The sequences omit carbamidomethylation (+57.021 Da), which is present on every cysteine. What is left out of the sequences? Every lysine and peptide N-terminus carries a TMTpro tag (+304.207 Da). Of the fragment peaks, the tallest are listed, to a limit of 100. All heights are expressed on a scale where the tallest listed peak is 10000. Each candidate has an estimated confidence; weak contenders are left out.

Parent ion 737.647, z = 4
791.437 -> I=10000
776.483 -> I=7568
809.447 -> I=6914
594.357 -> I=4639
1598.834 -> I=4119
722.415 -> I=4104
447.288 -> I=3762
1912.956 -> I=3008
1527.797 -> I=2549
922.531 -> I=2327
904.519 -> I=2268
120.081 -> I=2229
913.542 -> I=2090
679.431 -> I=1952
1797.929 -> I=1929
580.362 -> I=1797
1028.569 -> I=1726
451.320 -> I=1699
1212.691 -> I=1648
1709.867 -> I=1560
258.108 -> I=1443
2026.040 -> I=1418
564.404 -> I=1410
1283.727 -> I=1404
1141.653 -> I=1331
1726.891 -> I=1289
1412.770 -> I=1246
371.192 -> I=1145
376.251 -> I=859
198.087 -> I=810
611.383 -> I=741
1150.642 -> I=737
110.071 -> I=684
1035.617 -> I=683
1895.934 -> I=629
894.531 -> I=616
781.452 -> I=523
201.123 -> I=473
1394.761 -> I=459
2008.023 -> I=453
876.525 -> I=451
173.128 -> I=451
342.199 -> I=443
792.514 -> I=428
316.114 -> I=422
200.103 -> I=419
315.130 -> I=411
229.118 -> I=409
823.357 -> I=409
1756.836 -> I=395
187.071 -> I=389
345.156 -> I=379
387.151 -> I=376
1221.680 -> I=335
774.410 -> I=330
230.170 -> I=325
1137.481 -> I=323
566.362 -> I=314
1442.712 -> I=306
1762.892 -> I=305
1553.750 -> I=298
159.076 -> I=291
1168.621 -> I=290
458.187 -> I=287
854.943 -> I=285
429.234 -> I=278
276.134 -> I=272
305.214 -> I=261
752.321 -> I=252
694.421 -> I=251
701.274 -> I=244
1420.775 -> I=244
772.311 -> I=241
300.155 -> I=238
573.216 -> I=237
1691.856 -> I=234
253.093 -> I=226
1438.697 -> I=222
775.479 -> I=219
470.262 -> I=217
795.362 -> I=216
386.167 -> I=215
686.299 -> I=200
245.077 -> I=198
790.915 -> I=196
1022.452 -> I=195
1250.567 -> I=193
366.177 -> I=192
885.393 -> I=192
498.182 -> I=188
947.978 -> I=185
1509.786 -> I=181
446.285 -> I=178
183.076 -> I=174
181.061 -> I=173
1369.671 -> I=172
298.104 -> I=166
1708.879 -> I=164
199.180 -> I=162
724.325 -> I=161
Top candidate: AAFQSLLDAQADEAALDHPDLK
Posterior probability: 0.99
Formula: C118[13C]14H209N29[15N]4O42
Monoisotopic mass: 2946.5584 Da
Share of listed intensity explained: 87%
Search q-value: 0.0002
Source protein: COMM domain-containing protein 3 (Commd3, Q6P9U3)
Residues: 31-52
Organism: Rattus norvegicus
Observed mass: 2946.559 Da
Stretches of unproven order: none
Annotation: 110.071 = imm. H | 120.081 = imm. F | 159.076 = int(DA-CO) | 173.128 = int(SL-CO) | 187.071 = int(DA) | 200.103 = int(AQ) | 201.123 = int(SL) | 229.118 = int(LD) | 245.077 = int(DE) | 253.093 = int(DH) | 276.134 = int(FQ) | 298.104 = int(ADE-H2O) | 300.155 = int(LDA) | 305.214 = tag ion | 315.130 = int(DAQ) | 316.114 = int(ADE) | 366.177 = int(LDH) | 371.192 = int(AALD) | 376.251 = b1 | 386.167 = int(DAQA) | 387.151 = int(ADEA) | 429.234 = int(SLLD) | 447.288 = b2 | 451.320 = y1 | 564.404 = y2 | 566.362 = a3 | 594.357 = b3 | 679.431 = y3 | 694.421 = a4 | 722.415 = b4 | 776.483 = y4 | 781.452 = a5 | 790.915 = y12-H2O^2 | 791.437 = b5-H2O | 809.447 = b5 | 854.943 = y13-H2O^2 | 894.531 = a6 | 904.519 = b6-H2O | 913.542 = y5 | 922.531 = b6 | 947.978 = y15-H2O^2 | 1028.569 = y6 | 1035.617 = b7 | 1141.653 = y7 | 1150.642 = b8 | 1212.691 = y8 | 1221.680 = b9 | 1283.727 = y9 | 1394.761 = y10-H2O | 1412.770 = y10 | 1420.775 = b11 | 1509.786 = y11-H2O | 1527.797 = y11 | 1598.834 = y12 | 1708.879 = y13-H2O | 1709.867 = y13-NH3 | 1726.891 = y13 | 1797.929 = y14 | 1895.934 = y15-NH3 | 1912.956 = y15 | 2008.023 = y16-H2O | 2026.040 = y16

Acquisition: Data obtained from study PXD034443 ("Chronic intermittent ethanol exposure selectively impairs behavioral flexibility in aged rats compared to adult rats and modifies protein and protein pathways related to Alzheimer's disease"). Sample origin: Rattus norvegicus. The sample: material: hippocampus; time: young adult (8 weeks old at start); tmt mix: ethanol gavage and water gavage rats; fraction: 23. Protease for the digest: trypsin. Analysis was carried out on Q Exactive HF.